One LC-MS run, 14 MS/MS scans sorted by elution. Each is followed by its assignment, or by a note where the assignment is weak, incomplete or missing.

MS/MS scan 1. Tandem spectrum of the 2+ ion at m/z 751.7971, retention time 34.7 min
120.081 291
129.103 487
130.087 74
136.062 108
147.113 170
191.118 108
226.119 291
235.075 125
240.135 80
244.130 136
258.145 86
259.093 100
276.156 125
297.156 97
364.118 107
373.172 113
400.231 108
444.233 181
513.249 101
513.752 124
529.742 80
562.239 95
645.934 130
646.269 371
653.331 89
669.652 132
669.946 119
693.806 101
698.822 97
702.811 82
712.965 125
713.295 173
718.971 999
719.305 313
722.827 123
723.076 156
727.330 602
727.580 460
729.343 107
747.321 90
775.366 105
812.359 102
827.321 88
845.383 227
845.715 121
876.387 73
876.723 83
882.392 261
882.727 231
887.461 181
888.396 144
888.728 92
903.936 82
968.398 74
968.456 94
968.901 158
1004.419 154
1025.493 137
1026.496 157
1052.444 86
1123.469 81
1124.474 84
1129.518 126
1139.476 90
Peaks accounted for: none
Match: unknown

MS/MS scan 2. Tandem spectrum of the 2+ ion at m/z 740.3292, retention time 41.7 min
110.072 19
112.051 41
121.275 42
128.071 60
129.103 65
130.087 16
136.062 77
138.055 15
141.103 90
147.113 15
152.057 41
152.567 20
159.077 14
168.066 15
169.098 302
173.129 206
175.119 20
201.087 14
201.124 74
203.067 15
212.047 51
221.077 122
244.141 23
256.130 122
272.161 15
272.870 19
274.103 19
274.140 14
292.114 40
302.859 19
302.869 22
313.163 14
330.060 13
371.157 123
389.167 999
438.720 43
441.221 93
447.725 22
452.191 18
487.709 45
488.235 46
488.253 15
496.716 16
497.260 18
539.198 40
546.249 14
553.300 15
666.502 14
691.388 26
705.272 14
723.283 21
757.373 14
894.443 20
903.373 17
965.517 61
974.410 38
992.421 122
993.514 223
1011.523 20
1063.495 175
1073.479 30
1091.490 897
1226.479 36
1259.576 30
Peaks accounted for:
y2 +SD 221.077
y3 +A 292.114
y4 +P 389.167
y5 +V 488.235
y8 +PTA 757.373
b2 +RS 244.141
b4 +S[Phospho]Q 539.198
b6 +PS 723.283
b9 +PTA 992.421
b9^2 496.716
b10 +V 1091.490
b10^2 546.249
b12 +PA 1259.576
y2-H2O 203.067
y3-H2O 274.103
y4-H2O 371.157
b3-H3PO4 313.163
b4-H3PO4 441.221
b6-H2O 705.272
b8-H2O 903.373
b8-H2O^2 452.191
b9-H3PO4 894.443
b9-H2O 974.410
b9-H3PO4^2 447.725
b9-H2O^2 487.709
b10-H3PO4 993.514
b10-H2O 1073.479
b10-H3PO4^2 497.260
a10 1063.495
int. PA-CO 141.103
int. AS 159.077
int. PA 169.098
int. PAS 256.130
int. TAV 272.161
int. PSPTAV 553.300
Match: RSS[Phospho]QPSPTAVPASD [good]; else RS[Phospho]SQPSPTAVPASD [speculative]
Protein: MAP7 domain-containing protein 1 (MAP7D1, Q3KQU3) | Residues: 111-124 | Taxon: Homo sapiens | Cleavage: one end was not made by the enzyme

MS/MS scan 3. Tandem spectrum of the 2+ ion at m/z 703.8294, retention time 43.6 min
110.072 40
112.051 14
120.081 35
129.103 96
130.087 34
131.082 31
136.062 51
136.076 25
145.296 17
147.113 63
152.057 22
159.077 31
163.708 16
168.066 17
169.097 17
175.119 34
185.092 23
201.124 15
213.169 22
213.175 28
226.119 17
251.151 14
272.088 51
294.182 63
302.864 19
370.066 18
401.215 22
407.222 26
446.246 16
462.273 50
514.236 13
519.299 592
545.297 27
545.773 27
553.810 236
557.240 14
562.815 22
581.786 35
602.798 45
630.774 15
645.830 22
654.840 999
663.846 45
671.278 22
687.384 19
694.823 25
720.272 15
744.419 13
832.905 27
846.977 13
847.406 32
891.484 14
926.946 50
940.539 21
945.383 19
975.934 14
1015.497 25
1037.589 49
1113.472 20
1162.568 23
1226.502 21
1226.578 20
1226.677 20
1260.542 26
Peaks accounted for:
y1 +K 147.113
y2 +F 294.182
y4 +PA 462.273
y6 +PQ 687.384
y8 +PR 940.539
y9 +P 1037.589
y9^2 519.299
y10^2 +S[Phospho] 602.798
b3 +SDS[Phospho] 370.066
b6 +PPR 720.272
b8 +PQ 945.383
b10 +PA 1113.472
b10^2 557.240
b11 +F 1260.542
b11^2 630.774
y1-H2O 129.103
y1-NH3 130.087
y10-H3PO4^2 553.810
b3-H3PO4 272.088
b8-H3PO4 847.406
b10-H3PO4 1015.497
b11-H3PO4 1162.568
b11-H3PO4^2 581.786
precursor-H3PO4^2 654.840
precursor-H2O^2 694.823
int. PA 169.097
int. PQ 226.119
imm F 120.081
Match: SDS[Phospho]PPRPQPAFK [firm]
Protein: Reticulon-4 (RTN4, Q9NQC3) | Residues: 13-24 | Taxon: Homo sapiens | Cleavage: one end was not made by the enzyme

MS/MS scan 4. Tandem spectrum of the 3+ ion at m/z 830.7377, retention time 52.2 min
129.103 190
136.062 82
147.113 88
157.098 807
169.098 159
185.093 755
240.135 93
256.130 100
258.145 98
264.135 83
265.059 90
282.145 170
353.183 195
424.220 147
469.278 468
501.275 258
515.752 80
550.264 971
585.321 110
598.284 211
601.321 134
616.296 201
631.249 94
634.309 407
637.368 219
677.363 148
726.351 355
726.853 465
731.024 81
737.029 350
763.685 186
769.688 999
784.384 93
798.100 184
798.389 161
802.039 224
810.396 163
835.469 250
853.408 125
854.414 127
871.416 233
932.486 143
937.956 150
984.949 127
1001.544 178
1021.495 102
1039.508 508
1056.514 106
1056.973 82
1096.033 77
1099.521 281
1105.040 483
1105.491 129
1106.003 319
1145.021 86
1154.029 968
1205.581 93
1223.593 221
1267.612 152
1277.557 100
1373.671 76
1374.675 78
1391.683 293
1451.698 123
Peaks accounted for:
y1 +K 147.113
y4 +PPQ 469.278
y6 +PA 637.368
y8 +PT 835.469
y10 +PS[Phospho] 1099.521
y10^2 550.264
y12 +PA 1267.612
y12^2 634.309
y14 +PS 1451.698
y14^2 726.351
y16^2 +PA 810.396
y19^2 +PAS 937.956
b2 +EK 258.145
b6 616.296
b8 +PA 784.384
b9 +S 871.416
b11 +PA 1039.508
b13 +PS 1223.593
b15 +PA 1391.683
y1-H2O 129.103
y10-H3PO4 1001.544
y10-H3PO4^2 501.275
y12-H3PO4^2 585.321
y14-H3PO4^2 677.363
b2-H2O 240.135
b3-H2O^2 185.093
b6-H2O 598.284
b9-H2O 853.408
b11-H2O 1021.495
b13-H2O 1205.581
b15-H2O 1373.671
int. AP 169.098
int. PAS 256.130
int. PSP-H2O 264.135
int. PS[Phospho] 265.059
int. PSP 282.145
int. PASP 353.183
int. PASPA 424.220
int. PAPS[Phospho]PT 631.249
y14^2 13C 726.853
b9-H2O 13C 854.414
b15-H2O 13C 1374.675
Match: EKESAAPASPAPSPAPS[Phospho]PTPAPPQK [good]
Protein: MAP7 domain-containing protein 1 (MAP7D1, Q3KQU3) | Residues: 536-560 | Taxon: Homo sapiens | Cleavage: one end was not made by the enzyme

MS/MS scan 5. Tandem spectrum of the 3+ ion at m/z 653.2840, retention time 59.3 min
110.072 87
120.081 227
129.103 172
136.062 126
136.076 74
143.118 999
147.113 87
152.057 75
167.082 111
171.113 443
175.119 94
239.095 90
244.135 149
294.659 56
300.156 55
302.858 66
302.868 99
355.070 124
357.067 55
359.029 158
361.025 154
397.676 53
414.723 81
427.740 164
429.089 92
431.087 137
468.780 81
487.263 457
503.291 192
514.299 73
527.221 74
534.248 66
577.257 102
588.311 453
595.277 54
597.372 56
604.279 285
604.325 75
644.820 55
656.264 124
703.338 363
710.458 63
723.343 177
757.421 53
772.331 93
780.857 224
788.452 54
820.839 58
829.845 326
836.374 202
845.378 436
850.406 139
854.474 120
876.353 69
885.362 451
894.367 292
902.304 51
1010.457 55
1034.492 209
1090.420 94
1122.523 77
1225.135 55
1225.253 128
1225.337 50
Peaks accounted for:
y1 +R 175.119
y4 +PSQ 487.263
y4^2 244.135
y5 +T 588.311
y5^2 294.659
y6 +D 703.338
y7 +F 850.406
y9 +PS 1034.492
y13^2 772.331
y14^2 +D 829.845
y15^2 +E 894.367
b2 +GL 171.113
b3 +E 300.156
y13-H3PO4^2 723.343
y14-H3PO4^2 780.857
y14-H2O^2 820.839
y15-H3PO4^2 845.378
y15-H2O^2 885.362
b10-H3PO4 1010.457
b10-H2O 1090.420
a2 143.118
imm F 120.081
Match: GLEDGRES[Phospho]PSFDTPSQR [firm]
Protein: Sodium-driven chloride bicarbonate exchanger (SLC4A10, Q6U841) | Residues: 82-98 | Taxon: Homo sapiens | Cleavage: one end was not made by the enzyme

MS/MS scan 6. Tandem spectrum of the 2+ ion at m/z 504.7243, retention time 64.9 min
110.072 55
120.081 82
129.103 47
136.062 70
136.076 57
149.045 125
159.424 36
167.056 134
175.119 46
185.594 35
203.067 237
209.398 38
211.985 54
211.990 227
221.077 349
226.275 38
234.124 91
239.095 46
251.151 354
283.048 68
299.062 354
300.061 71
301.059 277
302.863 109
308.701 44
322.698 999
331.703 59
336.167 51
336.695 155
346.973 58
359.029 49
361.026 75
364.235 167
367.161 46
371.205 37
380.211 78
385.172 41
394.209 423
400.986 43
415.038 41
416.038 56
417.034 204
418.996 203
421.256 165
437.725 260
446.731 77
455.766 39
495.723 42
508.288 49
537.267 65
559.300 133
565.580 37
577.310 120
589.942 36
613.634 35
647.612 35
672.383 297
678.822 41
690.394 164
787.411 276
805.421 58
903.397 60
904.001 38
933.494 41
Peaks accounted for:
y2 +DS 221.077
b2 +LH 251.151
b3 +L 364.235
b4 +G 421.256
b5 +S 508.288
b8 +S[Phospho]LD 903.397
y2-H2O 203.067
b6-H3PO4 577.310
b7-H3PO4 690.394
b8-H3PO4 805.421
precursor-H2O^2 495.723
imm H 110.072
Match: LHLGSS[Phospho]LDS [good]
Protein: Calcium/calmodulin-dependent protein kinase type 1D (CAMK1D, Q8IU85) | Residues: 322-330 | Taxon: Homo sapiens | Cleavage: one end was not made by the enzyme

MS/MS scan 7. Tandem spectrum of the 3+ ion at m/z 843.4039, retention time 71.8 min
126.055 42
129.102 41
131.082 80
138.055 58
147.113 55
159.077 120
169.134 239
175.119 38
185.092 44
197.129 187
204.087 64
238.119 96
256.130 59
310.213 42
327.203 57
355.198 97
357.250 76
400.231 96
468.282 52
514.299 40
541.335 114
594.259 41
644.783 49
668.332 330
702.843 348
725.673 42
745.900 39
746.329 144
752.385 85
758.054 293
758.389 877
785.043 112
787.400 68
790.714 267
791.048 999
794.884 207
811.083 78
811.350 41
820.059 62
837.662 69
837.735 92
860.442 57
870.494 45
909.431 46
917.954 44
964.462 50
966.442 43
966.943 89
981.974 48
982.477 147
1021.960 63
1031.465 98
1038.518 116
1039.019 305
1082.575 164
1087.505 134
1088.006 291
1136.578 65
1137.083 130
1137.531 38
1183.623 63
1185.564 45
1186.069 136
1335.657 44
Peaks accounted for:
y1 +K 147.113
y3 +PL 357.250
y5 +PS 541.335
y8 +SLE 870.494
y10 +PD 1082.575
y11 +T 1183.623
y17^2 966.442
y19^2 +LE 1087.505
y21^2 +PV 1185.564
y21^3 790.714
b2 +AS 159.077
b3 +P 256.130
b4 +V 355.198
b5 +L 468.282
y1-H2O 129.102
y18-H3PO4^2 981.974
y18-H2O^2 1021.960
y19-H3PO4^2 1038.518
y21-H3PO4^2 1136.578
b3-H2O 238.119
a2 131.082
a4 327.203
precursor-NH3^3 837.735
y17^2 13C 966.943
y19^2 13C 1088.006
y21-H3PO4^2 13C 1137.083
Match: ASPVLEDNSS[Phospho]HKTPDSLEPSPLK [tentative]; else ASPVLEDNS[Phospho]SHKTPDSLEPSPLK [speculative]; else ASPVLEDNSSHKT[Phospho]PDSLEPSPLK [speculative]
Protein: Ankyrin-2 (ANK2, Q01484) | Residues: 2439-2461 | Taxon: Homo sapiens

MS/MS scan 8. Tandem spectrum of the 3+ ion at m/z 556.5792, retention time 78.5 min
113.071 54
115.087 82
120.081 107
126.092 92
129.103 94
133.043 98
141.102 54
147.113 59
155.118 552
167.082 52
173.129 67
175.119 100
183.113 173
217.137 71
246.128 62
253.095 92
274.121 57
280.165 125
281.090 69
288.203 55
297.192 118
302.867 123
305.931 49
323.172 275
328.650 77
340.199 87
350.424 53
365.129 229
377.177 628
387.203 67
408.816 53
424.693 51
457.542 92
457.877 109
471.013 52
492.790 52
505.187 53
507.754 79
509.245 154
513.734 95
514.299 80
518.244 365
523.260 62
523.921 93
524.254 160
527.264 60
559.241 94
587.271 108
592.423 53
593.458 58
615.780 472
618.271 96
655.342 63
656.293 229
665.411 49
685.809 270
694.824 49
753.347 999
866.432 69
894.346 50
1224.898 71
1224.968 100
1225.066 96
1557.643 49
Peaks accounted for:
y1 +R 175.119
y4 +HC[Carbamidomethyl]S 559.241
y5 +P 656.293
y5^2 328.650
y6 +P 753.347
y6^2 377.177
y7 +L 866.432
y8^2 +C[Carbamidomethyl] 513.734
y9^2 +F 587.271
y10^2 +G 615.780
b2 +S[Phospho]I 281.090
b2-H3PO4 183.113
a2 253.095
int. GFC[Carbamidomethyl] 365.129
int. FC[Carbamidomethyl]LP 518.244
imm F 120.081
imm C(cam) 133.043
Match: S[Phospho]IRGFC[Carbamidomethyl]LPPHC[Carbamidomethyl]SR as its M+1 isotope [good]
Protein: Creatine kinase B-type (CKB, P12277) | Residues: 136-148 | Taxon: Homo sapiens

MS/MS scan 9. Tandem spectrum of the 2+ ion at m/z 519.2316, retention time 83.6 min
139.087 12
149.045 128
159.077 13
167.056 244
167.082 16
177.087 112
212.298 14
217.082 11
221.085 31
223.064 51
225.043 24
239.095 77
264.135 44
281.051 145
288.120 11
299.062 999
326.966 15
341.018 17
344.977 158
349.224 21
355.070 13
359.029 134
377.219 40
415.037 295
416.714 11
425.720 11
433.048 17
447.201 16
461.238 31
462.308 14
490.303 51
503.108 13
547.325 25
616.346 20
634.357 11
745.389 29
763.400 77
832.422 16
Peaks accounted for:
y2 +SA 177.087
y2-H2O 159.077
y3-H2O 288.120
b2-H3PO4 167.082
b3-H3PO4 264.135
b4-H3PO4 377.219
b5-H3PO4 490.303
b6-H3PO4 547.325
b7-H3PO4 634.357
b8-H3PO4 763.400
Match: S[Phospho]PPLIGSESA [good]
Protein: Microtubule-associated protein 1B (MAP1B, P46821) | Residues: 1400-1409 | Taxon: Homo sapiens | Cleavage: one end was not made by the enzyme

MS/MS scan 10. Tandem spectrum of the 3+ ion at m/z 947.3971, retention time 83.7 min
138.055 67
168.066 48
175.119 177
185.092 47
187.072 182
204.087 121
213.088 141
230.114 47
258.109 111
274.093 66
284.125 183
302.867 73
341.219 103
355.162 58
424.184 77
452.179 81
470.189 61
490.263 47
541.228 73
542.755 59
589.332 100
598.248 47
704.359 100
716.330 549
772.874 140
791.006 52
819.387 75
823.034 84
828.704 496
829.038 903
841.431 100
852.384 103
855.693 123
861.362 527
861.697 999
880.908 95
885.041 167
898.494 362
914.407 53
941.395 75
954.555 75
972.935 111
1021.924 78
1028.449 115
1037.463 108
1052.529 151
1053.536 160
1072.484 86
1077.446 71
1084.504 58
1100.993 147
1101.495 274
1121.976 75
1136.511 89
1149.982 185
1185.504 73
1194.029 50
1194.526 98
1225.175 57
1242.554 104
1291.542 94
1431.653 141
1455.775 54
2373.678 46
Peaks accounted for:
y1 +R 175.119
y4 +SLD 490.263
y5 +V 589.332
y6 +D 704.359
y7 +N[Deamidated] 819.387
y9 +HQ 1084.504
y9^2 542.755
y17^2 1021.924
y20^2 +GAQ 1149.982
y21^2 +A 1185.504
y23^2 +PD 1291.542
y23^3 861.362
y24^3 +A 885.041
b2 +AD 187.072
b3 +A 258.109
b4 +P 355.162
b5 +D 470.189
b6 +A 541.228
b7 +G 598.248
y18-NH3^2 1077.446
b5-H2O 452.179
a3 230.114
precursor-H3PO4^3 914.407
precursor-NH3^3 941.395
int. DAP 284.125
y23^3 13C 861.697
Match: ADAPDAGAQSDSELPSY[Phospho]HQN[Deamidated]DVSLDR as its M+1 isotope [good]
Protein: Golgi-specific brefeldin A-resistance guanine nucleotide exchange factor 1 (GBF1, Q92538) | Residues: 1290-1315 | Taxon: Homo sapiens

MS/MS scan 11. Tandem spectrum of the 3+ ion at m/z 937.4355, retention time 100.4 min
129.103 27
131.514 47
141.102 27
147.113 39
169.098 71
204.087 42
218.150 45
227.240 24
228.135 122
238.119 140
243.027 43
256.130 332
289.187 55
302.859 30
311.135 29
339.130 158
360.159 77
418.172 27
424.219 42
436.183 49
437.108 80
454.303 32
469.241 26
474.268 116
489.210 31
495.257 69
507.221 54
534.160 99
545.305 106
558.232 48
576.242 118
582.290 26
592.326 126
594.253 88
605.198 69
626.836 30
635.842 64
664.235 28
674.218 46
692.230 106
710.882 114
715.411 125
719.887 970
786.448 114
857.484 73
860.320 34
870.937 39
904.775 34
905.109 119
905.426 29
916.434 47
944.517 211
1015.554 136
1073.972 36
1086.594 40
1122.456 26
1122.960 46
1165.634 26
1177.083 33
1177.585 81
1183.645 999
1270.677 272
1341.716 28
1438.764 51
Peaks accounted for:
y3 +PPM[Oxidation] 360.159
y20^2 1122.456
b5 454.303
b11^2 545.305
y7-NH3 860.320
y10-NH3^2 594.253
b23-H3PO4^2 1177.083
precursor-H3PO4^3 904.775
y20^2 13C 1122.960
b23-H3PO4^2 13C 1177.585
Match: LGIAVIHGEAQDAESDLVDGRHS[Phospho]PPM[Oxidation] [speculative]

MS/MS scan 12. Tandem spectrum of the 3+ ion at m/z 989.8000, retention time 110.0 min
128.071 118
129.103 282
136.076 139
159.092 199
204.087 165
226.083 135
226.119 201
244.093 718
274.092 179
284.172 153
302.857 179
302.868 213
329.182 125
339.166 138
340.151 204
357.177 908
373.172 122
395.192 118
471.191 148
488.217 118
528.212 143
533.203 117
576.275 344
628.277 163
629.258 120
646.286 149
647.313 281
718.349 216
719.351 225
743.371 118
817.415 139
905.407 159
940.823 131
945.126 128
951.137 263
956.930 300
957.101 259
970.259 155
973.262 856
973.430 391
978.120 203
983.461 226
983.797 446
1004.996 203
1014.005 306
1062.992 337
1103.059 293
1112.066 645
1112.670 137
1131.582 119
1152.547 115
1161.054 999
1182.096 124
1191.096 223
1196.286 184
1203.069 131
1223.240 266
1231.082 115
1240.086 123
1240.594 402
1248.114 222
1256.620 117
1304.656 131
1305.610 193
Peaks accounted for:
y2 +HK 284.172
y17^2 1062.992
y19^2 +PV 1161.054
y21^2 +GT 1240.086
y22^2 +M 1305.610
b2 +QD 244.093
b3 +I 357.177
b4 +M 488.217
b6 +GT 646.286
y1-H2O 129.103
y12-H3PO4^2 743.371
y17-H3PO4^2 1014.005
y19-H3PO4^2 1112.066
y20-NH3^2 1203.069
y21-H3PO4^2 1191.096
y21-H2O^2 1231.082
y22-H3PO4^2 1256.620
b2-H2O 226.083
b3-H2O 339.166
b3-NH3 340.151
b4-NH3 471.191
b5-NH3 528.212
b6-H2O 628.277
b6-NH3 629.258
a3 329.182
precursor-H2O^3 983.461
precursor-NH3^3 983.797
imm Y 136.076
y21^2 13C 1240.594
Match: QDIMGTPVPETTLYHTFQQSS[Phospho]LQHK as its M+1 isotope [tentative]; else QDIMGTPVPETTLYHTFQQS[Phospho]SLQHK as its M+1 isotope [speculative]; else QDIMGTPVPETTLYHT[Phospho]FQQSSLQHK as its M+1 isotope [speculative]
Protein: Connector enhancer of kinase suppressor of ras 2 (CNKSR2, Q8WXI2) | Residues: 522-546 | Taxon: Homo sapiens

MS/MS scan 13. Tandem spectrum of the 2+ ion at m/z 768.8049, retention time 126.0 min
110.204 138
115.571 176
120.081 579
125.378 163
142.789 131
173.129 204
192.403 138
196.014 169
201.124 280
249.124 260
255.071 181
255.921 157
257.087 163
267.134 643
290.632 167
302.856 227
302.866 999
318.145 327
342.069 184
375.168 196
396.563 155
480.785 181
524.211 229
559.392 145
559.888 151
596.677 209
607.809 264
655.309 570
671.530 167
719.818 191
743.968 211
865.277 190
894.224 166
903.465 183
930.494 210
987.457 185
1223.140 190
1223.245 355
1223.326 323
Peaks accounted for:
y2 +TF 267.134
y6 655.309
b3 +SSS[Phospho] 342.069
y2-H2O 249.124
b8-NH3 865.277
precursor-H3PO4^2 719.818
imm F 120.081
Match: SSS[Phospho]PNNTNPFGSTF [tentative]; else SS[Phospho]SPNNTNPFGSTF [speculative]; else S[Phospho]SSPNNTNPFGSTF [speculative]

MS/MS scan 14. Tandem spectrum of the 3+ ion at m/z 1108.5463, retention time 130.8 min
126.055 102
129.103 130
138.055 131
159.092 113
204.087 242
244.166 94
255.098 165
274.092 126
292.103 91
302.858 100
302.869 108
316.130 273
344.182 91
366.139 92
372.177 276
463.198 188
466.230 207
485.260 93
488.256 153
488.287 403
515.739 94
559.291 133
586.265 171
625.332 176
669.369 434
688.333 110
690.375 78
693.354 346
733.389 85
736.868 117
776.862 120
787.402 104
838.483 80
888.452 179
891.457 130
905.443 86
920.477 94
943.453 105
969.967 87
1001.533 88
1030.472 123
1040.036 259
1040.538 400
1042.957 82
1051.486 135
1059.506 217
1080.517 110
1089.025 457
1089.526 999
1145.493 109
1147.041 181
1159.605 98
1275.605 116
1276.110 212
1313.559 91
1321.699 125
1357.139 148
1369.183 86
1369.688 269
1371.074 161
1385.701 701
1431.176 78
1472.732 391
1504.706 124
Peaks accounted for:
y2 +PK 244.166
y4 +PM[Oxidation] 488.256
y5 +A 559.291
y6 +E 688.333
y7 +V 787.402
y8 +T 888.452
y9 +L 1001.533
y11 +GT 1159.605
y13 +PE 1385.701
y13^2 693.354
y14 +S 1472.732
y14^2 736.868
y27^2 1369.183
b4 586.265
b9 1051.486
y1-H2O 129.103
y13-CH4SO 1321.699
b4-H3PO4 488.287
b8-H3PO4 838.483
b14-H3PO4^2 733.389
b18-H3PO4^2 920.477
int. PPGVD 466.230
y27^2 13C 1369.688
Match: KYT[Phospho]LPPGVDPTQVSSSLSPEGTLTVEAPM[Oxidation]PK as its M+1 isotope [good]
Protein: Heat shock protein beta-1 (HSPB1, P04792) | Residues: 141-171 | Taxon: Homo sapiens

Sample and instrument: The sample was obtained from Homo sapiens. Postmortem brain regions affected in the limbic stage of Alzheimer's disease (Braak III-IV) were compared with control brains by global proteomics, acetylation stoichiometry and phosphoproteomics. The regions are total hippocampus, CA1, entorhinal cortex and perirhinal cortex. Only 7 runs are deposited here, all from Alzheimer's disease tissue, mostly phosphoproteome runs. Recorded for this sample: material: brain tissue, entorhinal cortex; clinical group: Alzheimer's disease (Braak stage III-IV); extract: Fe(III)-IMAC phosphopeptide enrichment. Digestion enzyme: trypsin. Precursors were fragmented using HCD; instrument: Q Exactive HF.